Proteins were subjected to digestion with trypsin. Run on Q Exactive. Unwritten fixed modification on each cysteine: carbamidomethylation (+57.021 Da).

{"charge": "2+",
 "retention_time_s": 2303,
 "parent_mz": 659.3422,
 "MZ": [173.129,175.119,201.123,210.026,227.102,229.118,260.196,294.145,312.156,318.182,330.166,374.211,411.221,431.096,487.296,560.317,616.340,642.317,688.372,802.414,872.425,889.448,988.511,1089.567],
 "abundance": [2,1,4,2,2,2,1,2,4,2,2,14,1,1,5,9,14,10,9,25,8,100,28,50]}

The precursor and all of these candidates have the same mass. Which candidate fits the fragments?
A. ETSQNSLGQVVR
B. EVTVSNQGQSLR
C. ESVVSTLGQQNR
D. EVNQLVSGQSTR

Answer: B, EVTVSNQGQSLR.

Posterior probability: 0.99
Fragment annotation: y1+ (175.119); y5+ (560.317); y6+ (688.372); y7+ (802.414); y8+ (889.448); y9+ (988.511); y10+ (1089.567); b2+ (229.118); b3+ (330.166); y8-NH3+ (872.425); b3-H2O+ (312.156); b4-H2O+ (411.221); a2+ (201.123)